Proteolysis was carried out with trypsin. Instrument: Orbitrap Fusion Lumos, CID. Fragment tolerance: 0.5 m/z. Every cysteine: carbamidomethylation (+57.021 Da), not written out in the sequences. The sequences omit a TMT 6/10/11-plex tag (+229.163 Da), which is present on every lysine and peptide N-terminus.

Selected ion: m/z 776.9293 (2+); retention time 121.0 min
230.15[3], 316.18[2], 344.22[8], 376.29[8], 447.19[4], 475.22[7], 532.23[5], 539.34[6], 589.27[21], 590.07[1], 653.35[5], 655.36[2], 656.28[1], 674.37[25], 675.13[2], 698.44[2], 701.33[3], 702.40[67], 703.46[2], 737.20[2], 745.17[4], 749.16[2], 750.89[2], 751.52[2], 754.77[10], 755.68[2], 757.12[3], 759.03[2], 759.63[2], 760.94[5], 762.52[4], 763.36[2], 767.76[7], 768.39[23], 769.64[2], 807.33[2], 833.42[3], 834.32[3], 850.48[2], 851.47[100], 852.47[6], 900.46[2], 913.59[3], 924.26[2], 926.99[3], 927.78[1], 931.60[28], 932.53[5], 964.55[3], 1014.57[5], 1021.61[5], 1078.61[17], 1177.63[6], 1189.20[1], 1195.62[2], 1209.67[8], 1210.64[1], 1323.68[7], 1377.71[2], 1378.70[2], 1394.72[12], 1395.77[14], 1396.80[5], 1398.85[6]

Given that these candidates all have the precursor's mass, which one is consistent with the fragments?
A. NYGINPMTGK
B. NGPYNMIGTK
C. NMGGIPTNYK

The answer is C. Matched ions (b and y): 5 for A, 5 for B and 17 for C.

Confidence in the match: 99%
Assignments:
316.18: a(1)
344.22: b(1)
376.29: y(1)
447.19: a(2)
475.22: b(2)
532.23: b(3)
539.34: y(2)
589.27: b(4)
590.07: b(4) iso1
653.35: y(3)
674.37: a(5)
702.40: b(5)
703.46: b(5) iso1
833.42: y(5)-H2O
851.47: y(5)
852.47: y(5) iso1
900.46: b(7)
964.55: y(6)
1014.57: b(8)
1021.61: y(7)
1078.61: y(8)
1177.63: b(9)
1209.67: y(9)
1210.64: y(9) iso1